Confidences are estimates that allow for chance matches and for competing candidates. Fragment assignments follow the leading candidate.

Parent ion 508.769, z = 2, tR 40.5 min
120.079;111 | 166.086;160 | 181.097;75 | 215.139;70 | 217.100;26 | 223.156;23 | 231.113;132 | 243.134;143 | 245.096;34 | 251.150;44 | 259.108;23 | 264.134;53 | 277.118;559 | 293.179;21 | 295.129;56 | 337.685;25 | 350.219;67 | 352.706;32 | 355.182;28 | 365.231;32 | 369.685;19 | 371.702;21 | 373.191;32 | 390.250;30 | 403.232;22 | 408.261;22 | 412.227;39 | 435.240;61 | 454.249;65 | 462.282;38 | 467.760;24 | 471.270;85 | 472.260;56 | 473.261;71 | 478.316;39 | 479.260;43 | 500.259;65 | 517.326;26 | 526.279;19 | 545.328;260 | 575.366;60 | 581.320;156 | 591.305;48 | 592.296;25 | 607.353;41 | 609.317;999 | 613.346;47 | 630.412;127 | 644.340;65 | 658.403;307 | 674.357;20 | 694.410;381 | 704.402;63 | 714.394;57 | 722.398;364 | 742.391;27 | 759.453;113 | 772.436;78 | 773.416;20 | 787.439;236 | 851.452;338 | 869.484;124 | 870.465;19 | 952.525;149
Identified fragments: 120.08 F immonium, 166.09 y1, 181.10 b2-CH4SO, 215.14 internal-IE-CO, 217.10 a2, 223.16 internal-HI-CO, 243.13 internal-IE, 245.10 b2, 251.15 internal-HI, 264.13 y4-H2O 2+, 277.12 y2-H2O, 295.13 y2, 350.22 internal-VHI, 355.18 b3-H2O, 365.23 internal-KVH, 373.19 b3, 408.26 b4-CH4SO, 454.25 b4-H2O, 462.28 internal-PKVH, 472.26 b4, 478.32 internal-KVHI, 479.26 internal-VHIE, 500.26 parent-NH3 2+, 575.37 internal-PKVHI, 581.32 a5, 591.31 b5-H2O, 592.30 b5-NH3, 609.32 b5, 644.34 y5, 658.40 b6-CH4SO, 694.41 a6, 722.40 b6, 772.44 y6, 851.45 b7, 869.48 y7
Ranked matches:
- M[Oxidation]PKVHIEF 99%
Modifications: oxidation on M1; Bond coverage: 7 of 7; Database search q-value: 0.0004; Protein: Vigilin (HDLBP, Q00341); Order not fixed by the main ion series: none

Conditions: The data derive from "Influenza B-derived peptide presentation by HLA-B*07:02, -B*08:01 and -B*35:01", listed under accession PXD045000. Derived from Homo sapiens. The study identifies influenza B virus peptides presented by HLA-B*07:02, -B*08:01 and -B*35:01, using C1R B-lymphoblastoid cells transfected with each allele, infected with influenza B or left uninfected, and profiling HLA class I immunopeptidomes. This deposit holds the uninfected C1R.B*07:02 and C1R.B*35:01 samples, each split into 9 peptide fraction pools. Note that the peptides were measured with no protease digestion. Acquired on Q Exactive.